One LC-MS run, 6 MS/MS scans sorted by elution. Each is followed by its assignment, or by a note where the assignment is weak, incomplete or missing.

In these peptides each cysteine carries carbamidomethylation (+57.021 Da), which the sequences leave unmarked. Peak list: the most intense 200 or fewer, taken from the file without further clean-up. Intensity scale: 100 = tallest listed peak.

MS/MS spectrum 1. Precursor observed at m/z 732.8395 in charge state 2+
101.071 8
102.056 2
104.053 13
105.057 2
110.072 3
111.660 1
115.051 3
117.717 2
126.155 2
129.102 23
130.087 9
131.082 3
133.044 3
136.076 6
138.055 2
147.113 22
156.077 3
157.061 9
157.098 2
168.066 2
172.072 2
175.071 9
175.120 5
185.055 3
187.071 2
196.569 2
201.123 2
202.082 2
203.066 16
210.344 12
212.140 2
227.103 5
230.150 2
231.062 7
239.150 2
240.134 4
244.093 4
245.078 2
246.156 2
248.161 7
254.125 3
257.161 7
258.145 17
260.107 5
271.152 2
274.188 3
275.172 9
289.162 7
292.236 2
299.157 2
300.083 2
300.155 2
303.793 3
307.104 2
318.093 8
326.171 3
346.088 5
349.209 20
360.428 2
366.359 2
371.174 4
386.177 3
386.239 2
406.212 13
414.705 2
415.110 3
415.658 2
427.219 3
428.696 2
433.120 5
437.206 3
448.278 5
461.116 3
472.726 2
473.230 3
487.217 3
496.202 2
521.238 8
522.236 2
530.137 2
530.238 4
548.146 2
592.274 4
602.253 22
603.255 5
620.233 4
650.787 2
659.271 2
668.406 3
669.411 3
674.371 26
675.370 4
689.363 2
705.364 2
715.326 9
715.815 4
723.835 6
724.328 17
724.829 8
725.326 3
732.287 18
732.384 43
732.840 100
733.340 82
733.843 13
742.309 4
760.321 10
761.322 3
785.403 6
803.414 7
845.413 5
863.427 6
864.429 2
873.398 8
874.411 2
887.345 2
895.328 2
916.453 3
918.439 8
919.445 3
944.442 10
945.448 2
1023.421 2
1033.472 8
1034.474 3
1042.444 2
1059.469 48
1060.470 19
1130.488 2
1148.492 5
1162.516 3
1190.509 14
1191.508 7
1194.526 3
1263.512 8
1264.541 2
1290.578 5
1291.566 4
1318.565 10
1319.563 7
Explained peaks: -
Assignment: none found

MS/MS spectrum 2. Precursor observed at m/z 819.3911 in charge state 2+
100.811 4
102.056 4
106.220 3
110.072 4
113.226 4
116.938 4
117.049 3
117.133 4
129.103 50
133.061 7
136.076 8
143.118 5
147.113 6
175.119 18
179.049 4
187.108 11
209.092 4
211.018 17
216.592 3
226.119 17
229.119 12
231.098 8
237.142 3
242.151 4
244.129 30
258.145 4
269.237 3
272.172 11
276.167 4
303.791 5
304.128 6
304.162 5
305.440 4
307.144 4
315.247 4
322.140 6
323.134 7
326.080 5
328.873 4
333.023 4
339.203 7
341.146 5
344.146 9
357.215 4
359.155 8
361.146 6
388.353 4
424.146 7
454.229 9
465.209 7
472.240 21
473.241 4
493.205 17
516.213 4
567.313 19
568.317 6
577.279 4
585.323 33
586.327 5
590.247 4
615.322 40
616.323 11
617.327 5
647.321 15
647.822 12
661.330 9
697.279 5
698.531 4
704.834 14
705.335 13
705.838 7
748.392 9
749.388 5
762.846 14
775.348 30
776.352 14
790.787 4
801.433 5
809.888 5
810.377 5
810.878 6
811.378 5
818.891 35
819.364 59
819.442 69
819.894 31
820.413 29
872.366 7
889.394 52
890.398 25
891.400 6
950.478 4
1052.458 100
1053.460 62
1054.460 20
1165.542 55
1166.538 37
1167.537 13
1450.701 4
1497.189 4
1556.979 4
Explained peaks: 175.12 y1 +R | 276.17 y2 +T | 615.32 y5 +PQN | 775.35 y6 +C | 889.39 y7 +N | 1052.46 y8 +Y | 1165.54 y9 +L | 647.32 y10 2+ +K | 704.83 y11 2+ +D | 229.12 b2 +ID | 344.15 b3 +D | 472.24 b4 +K | 585.32 b5 +L | 748.39 b6 +Y | 872.37 y7-NH3 | 454.23 b4-H2O | 567.31 b5-H2O | 809.89 prec-H2O 2+ | 810.38 prec-NH3 2+ | 818.89 prec 2+ | 226.12 internal PQ | 244.13 internal DK | 357.22 internal DKL | 359.16 internal DDK | 136.08 imm Y | 473.24 b4 isotope | 568.32 b5-H2O isotope | 586.33 b5 isotope | 616.32 y5 isotope | 617.33 y5 2nd isotope | 647.82 y10 2+ isotope | 705.34 y11 2+ isotope | 705.84 y11 2+ 2nd isotope | 776.35 y6 isotope | 810.88 prec-NH3 2+ isotope | 811.38 prec-NH3 2+ 2nd isotope | 890.40 y7 isotope | 891.40 y7 2nd isotope | 1053.46 y8 isotope | 1054.46 y8 2nd isotope | 1166.54 y9 isotope | 1167.54 y9 2nd isotope
Assignment: IDDKLYNCPQNTR picked at isotope +1
Match confidence: 99%
Modifications: only the fixed ones | Calculated monoisotopic mass: 1635.7675 Da | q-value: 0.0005 | Residues the ladder does not order: I1-D2, P9-N11

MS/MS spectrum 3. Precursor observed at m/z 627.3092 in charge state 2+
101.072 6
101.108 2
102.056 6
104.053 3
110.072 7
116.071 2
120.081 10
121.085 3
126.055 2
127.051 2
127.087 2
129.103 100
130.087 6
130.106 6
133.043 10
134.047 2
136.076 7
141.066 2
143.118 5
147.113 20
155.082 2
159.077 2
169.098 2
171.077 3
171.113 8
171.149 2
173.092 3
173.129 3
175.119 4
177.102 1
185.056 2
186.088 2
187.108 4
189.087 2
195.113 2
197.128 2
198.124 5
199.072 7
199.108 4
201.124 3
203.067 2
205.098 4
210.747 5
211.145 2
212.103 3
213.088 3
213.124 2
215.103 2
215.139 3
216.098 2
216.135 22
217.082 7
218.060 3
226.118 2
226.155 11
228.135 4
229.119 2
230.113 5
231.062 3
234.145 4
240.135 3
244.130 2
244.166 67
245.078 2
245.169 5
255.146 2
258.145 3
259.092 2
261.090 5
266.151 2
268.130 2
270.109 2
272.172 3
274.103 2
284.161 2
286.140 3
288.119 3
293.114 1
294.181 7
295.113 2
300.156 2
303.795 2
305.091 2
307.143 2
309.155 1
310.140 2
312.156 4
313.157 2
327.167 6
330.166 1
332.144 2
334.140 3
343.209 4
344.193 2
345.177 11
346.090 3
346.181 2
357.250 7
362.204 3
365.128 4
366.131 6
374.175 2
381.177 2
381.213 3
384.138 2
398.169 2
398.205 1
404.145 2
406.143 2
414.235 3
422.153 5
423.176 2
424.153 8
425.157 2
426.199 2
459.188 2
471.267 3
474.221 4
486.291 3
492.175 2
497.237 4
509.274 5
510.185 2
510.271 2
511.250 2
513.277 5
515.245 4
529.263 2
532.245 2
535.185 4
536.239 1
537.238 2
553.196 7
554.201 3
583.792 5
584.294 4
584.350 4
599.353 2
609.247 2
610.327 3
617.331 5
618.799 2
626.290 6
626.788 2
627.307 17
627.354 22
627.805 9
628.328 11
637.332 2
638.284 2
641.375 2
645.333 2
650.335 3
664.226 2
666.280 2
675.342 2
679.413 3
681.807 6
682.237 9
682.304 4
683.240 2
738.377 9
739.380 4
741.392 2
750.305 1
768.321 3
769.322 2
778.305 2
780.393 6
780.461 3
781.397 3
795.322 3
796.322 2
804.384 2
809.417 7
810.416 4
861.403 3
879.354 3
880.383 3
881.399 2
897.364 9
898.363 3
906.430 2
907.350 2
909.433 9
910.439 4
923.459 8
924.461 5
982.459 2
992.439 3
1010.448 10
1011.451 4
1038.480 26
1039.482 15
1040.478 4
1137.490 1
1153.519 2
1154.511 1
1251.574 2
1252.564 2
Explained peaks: 147.11 y1 +K | 234.15 y2 +S | 362.20 y3 +Q | 509.27 y4 +F | 637.33 y5 +Q | 738.38 y6 +T | 809.42 y7 +A | 923.46 y8 +N | 217.08 b2 +ES | 330.17 b3 +I | 515.25 b5 +NA | 129.10 y1-H2O | 130.09 y1-NH3 | 216.14 y2-H2O | 344.19 y3-H2O | 345.18 y3-NH3 | 906.43 y8-NH3 | 199.07 b2-H2O | 312.16 b3-H2O | 426.20 b4-H2O | 497.24 b5-H2O | 102.06 a1 | 189.09 a2 | 101.07 imm Q | 101.11 imm K | 120.08 imm F | 121.09 imm F isotope | 130.11 y1-H2O isotope | 313.16 b3-H2O isotope | 346.18 y3-NH3 isotope | 739.38 y6 isotope | 810.42 y7 isotope | 924.46 y8 isotope
Assignment: ESINATQFQSK picked at isotope +1
Match confidence: 90%
Modifications: none | Calculated monoisotopic mass: 1251.6095 Da | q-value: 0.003 | Residues the ladder does not order: E1-S2

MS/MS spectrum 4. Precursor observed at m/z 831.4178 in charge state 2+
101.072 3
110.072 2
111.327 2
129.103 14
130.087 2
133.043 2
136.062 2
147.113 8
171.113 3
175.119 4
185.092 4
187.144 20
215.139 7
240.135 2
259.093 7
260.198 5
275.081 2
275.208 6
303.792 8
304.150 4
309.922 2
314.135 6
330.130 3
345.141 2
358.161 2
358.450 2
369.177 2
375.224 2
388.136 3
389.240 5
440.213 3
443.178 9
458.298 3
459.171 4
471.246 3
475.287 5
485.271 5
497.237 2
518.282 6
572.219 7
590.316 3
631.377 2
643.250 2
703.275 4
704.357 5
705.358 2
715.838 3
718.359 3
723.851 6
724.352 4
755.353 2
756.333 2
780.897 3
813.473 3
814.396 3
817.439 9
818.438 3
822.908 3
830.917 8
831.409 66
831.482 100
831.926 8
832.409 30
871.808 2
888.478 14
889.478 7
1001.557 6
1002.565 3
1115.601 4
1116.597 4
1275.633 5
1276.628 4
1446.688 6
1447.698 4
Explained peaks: 147.11 y1 +K | 275.21 y2 +K | 475.29 y4 +AE | 590.32 y5 +D | 704.36 y6 +N | 817.44 y7 +L | 888.48 y8 +A | 1001.56 y9 +L | 1115.60 y10 +N | 1275.63 y11 +C | 1446.69 y13 +GN | 723.85 y13 2+ | 215.14 b2 +TL | 129.10 y1-H2O | 130.09 y1-NH3 | 369.18 b4-NH3 | 643.25 b6-NH3 | 755.35 b7-H2O | 756.33 b7-NH3 | 187.14 a2 | 830.92 prec 2+ | 171.11 internal LG | 275.08 internal NC | 133.04 imm C(cam) | 705.36 y6 isotope | 724.35 y13 2+ isotope | 818.44 y7 isotope | 889.48 y8 isotope | 1002.57 y9 isotope | 1116.60 y10 isotope | 1276.63 y11 isotope | 1447.70 y13 isotope
Assignment: TLGNCNLALNDAEKK picked at isotope +1
Match confidence: 90%
Modifications: only the fixed ones | Calculated monoisotopic mass: 1659.8250 Da | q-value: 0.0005 | Residues the ladder does not order: T1-L2, G3-N4, A12-E13

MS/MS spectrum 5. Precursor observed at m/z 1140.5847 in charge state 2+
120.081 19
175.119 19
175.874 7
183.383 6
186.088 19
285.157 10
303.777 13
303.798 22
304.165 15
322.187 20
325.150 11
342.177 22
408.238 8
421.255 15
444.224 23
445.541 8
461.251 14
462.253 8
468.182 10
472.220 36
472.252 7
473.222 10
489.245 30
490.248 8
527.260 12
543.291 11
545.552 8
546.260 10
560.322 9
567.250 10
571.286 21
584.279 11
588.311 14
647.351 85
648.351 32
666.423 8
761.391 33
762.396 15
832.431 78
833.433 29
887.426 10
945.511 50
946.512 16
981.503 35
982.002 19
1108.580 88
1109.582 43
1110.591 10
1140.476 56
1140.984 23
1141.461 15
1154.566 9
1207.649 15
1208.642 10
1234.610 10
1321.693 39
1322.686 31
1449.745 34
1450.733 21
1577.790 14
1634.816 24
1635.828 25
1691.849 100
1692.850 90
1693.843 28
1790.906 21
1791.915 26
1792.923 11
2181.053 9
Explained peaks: 175.12 y1 +R | 322.19 y2 +F | 421.26 y3 +V | 647.35 y5 +PE | 761.39 y6 +N | 832.43 y7 +A | 945.51 y8 +I | 1108.58 y9 +Y | 1207.65 y10 +V | 1321.69 y11 +N | 1449.75 y12 +Q | 1577.79 y13 +Q | 1634.82 y14 +G | 1691.85 y15 +G | 1790.91 y16 +V | 186.09 b2 +AN | 285.16 b3 +V | 342.18 b4 +G | 489.25 b5 +F | 588.31 b6 +V | 325.15 b4-NH3 | 472.22 b5-NH3 | 571.29 b6-NH3 | 1154.57 b12-NH3 | 461.25 a5 | 560.32 a6 | 304.17 internal VGF | 120.08 imm F | 462.25 a5 isotope | 473.22 b5-NH3 isotope | 490.25 b5 isotope | 648.35 y5 isotope | 762.40 y6 isotope | 833.43 y7 isotope | 946.51 y8 isotope | 1109.58 y9 isotope | 1110.59 y9 2nd isotope | 1322.69 y11 isotope | 1635.83 y14 isotope | 1692.85 y15 isotope | 1693.84 y15 2nd isotope | 1791.92 y16 isotope | 1792.92 y16 2nd isotope
Assignment: ANVGFVGGQQNVYIANPEVFR picked at isotope +1
Match confidence: 99%
Modifications: none | Calculated monoisotopic mass: 2278.1495 Da | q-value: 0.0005 | Residues the ladder does not order: A1-N2, P17-E18

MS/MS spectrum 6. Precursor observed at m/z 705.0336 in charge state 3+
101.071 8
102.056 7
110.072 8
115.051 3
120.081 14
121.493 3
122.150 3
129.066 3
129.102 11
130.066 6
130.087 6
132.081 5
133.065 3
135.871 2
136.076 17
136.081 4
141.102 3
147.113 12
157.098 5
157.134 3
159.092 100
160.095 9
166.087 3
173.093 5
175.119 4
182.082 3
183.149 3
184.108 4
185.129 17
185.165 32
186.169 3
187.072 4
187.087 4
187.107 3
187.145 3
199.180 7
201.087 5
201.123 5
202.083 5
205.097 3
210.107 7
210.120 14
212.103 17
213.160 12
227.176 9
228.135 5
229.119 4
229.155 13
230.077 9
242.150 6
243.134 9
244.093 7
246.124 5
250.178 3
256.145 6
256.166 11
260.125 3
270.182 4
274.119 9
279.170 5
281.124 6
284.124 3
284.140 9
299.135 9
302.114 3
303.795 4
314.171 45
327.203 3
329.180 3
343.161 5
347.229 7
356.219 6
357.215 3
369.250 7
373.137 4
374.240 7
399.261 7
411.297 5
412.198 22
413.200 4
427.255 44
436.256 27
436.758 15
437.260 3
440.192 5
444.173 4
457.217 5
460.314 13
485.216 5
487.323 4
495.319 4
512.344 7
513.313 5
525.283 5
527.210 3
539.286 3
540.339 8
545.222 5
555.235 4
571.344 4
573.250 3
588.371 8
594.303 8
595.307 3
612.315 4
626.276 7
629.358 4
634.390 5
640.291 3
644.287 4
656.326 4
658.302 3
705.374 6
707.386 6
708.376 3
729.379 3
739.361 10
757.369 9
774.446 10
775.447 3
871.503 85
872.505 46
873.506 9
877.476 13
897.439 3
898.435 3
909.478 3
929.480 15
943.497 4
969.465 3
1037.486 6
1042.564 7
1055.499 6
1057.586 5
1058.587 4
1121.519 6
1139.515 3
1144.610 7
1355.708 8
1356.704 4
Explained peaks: 147.11 y1 +K | 347.23 y3 +SL | 460.31 y4 +L | 588.37 y5 +Q | 774.45 y6 +W | 871.50 y7 +P | 436.26 y7 2+ | 1057.59 y8 +W | 1144.61 y9 +S | 1355.71 y11 +PN | 213.16 b2 +IV | 270.18 b3 +G | 327.20 b4 +G | 656.33 b7 +EQ(+0.98)A | 757.37 b8 +T | 1055.50 b11 +PNS | 129.10 y1-H2O | 130.09 y1-NH3 | 571.34 y5-NH3 | 427.26 y7-H2O 2+ | 739.36 b8-H2O | 1037.49 b11-H2O | 185.17 a2 | 729.38 a8 | 115.05 internal GG | 157.10 internal VG | 173.09 internal AT | 184.11 internal PN-CO | 187.07 internal GE | 201.09 internal Q(+0.98)A | 201.12 internal LS | 202.08 internal NS | 212.10 internal PN | 242.15 internal QL | 244.09 internal GGE | 246.12 internal SW-CO | 256.15 internal WP-CO | 274.12 internal SW | 281.12 internal PNS-H2O | 284.14 internal WP | 299.14 internal PNS | 329.18 internal QLS | 343.16 internal VGGE | 373.14 internal GGEQ(+0.98) | 412.20 internal PWQ | 485.22 internal PNSW | 525.28 internal PWQL | 612.32 internal PWQLS | 101.07 imm Q | 102.06 imm E | 159.09 imm W | 160.10 imm W isotope | 186.17 a2 isotope | 413.20 internal PWQ isotope | 436.76 y7 2+ isotope | 437.26 y7 2+ 2nd isotope | 775.45 y6 isotope | 872.51 y7 isotope | 873.51 y7 2nd isotope | 1058.59 y8 isotope | 1356.70 y11 isotope
Assignment: IVGGEQ(+0.98)ATPNSWPWQLSLK picked at isotope +1
Match confidence: 90%
Modifications: deamidation on Q6 | Calculated monoisotopic mass: 2111.0688 Da | Residues the ladder does not order: I1-V2, E5-A7, P9-N10, S17-L18

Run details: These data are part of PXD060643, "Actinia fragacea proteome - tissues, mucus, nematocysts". Sample organism: Actinia fragacea. Conditions of this sample: extract: SDT buffer protein extract, trypsin digest. Cleavage enzyme: trypsin. Acquisition details: instrument Q Exactive HF, fragmentation HCD.